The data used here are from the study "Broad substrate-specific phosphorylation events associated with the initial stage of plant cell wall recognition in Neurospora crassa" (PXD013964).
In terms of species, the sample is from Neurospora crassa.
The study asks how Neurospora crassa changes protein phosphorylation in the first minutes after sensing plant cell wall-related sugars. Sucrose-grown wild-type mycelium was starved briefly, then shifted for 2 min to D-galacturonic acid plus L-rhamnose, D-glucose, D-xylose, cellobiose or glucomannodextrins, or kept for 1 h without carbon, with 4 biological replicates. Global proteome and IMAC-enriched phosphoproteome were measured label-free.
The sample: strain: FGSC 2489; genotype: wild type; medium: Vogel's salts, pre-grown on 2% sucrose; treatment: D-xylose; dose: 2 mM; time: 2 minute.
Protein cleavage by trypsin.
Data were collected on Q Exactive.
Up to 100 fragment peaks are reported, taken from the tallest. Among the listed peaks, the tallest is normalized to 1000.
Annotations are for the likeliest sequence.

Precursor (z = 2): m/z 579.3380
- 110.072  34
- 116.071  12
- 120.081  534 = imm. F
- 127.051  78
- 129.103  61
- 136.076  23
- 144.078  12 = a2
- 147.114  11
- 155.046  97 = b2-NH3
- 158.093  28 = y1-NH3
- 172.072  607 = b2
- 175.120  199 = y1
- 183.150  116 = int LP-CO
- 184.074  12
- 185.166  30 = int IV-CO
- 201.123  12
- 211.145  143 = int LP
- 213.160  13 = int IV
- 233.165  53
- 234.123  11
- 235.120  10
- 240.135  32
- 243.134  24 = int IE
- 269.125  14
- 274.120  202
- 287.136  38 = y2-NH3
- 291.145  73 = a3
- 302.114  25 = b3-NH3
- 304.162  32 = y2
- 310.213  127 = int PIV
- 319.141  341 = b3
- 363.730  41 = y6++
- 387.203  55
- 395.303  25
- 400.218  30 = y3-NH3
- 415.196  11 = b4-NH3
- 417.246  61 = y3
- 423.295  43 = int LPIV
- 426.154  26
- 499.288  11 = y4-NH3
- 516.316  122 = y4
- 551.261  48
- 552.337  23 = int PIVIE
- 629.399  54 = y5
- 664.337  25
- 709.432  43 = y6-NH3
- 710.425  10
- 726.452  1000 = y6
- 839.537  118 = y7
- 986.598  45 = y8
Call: GNFLPIVIER
P(correct): 99%
Alternative assignments: none close
PTMs: none
Theoretical neutral mass: 1156.6604 Da
Precursor mass error: +0.9 ppm
Cleavages seen: 8 of 9
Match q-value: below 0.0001
Protein match: Vacuolar aspartyl aminopeptidase Lap4 (NCU04192, Q1K7D9)
Protein positions: 357-366
Protein's organism: Neurospora crassa